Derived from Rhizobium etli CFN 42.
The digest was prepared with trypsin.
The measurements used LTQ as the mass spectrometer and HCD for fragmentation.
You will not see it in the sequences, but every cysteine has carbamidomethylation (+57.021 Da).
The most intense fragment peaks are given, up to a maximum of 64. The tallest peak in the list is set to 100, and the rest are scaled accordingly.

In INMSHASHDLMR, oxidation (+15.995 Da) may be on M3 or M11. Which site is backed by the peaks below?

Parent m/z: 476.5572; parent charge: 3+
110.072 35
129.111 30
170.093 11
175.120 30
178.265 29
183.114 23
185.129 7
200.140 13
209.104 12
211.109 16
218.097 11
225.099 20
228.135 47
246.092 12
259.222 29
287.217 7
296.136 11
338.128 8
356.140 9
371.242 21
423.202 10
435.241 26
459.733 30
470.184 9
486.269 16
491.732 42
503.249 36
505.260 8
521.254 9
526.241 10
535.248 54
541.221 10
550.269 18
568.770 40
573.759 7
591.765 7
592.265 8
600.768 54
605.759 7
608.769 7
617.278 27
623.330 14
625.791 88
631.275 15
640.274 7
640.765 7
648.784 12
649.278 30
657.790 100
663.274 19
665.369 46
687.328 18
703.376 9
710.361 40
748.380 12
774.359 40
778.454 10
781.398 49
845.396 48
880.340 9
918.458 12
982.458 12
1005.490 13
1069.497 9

The observation of y8++ at 491.732, y9++ at 535.248 and y7 at 845.396 is consistent with M11 and inconsistent with M3. Site assignment: M11 (INMSHASHDLM[Oxidation]R).

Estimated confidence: very high, 99%
Assigned peaks:
| m/z | ion |
|---|---|
| 657.790 | y11++ |
| 625.791 | y11-CH4SO++ |
| 600.768 | y10++ |
| 535.248 | y9++ |
| 781.398 | y7-CH4SO |
| 845.396 | y7 |
| 228.135 | b2 |
| 491.732 | y8++ |
| 774.359 | y6 |
| 710.361 | y6-CH4SO |
| 568.770 | y10-CH4SO++ |
| 503.249 | y9-CH4SO++ |
| 110.072 | Imm-H |
| 459.733 | y8-CH4SO++ |
| 649.278 | y11-NH3++ |
| 175.120 | y1 |
| 435.241 | y3 |
| 371.242 | y3-CH4SO |
| 225.099 | SH internal |
| 687.328 | y5 |
| 550.269 | y4 |
| 486.269 | y4-CH4SO |
| 211.109 | b2-NH3 |
| 623.330 | y5-CH4SO |
| 200.140 | a2 |
| 1005.490 | y9-CH4SO |
| 648.784 | y11-H2O++ |
| 246.092 | NM internal |
| 209.104 | HA internal |
| 918.458 | y8-CH4SO |
| 982.458 | y8 |
| 218.097 | NM-CO internal |
| 296.136 | SHA internal |
| 423.202 | y7++ |
| 526.241 | y9-H2O++ |
| 470.184 | NMSH internal |
| 356.140 | MSH internal |
| 1069.497 | y9 |
| 338.128 | MSH-H2O internal |
| 592.265 | y10-H2O++ isotope |
| 591.765 | y10-H2O++ |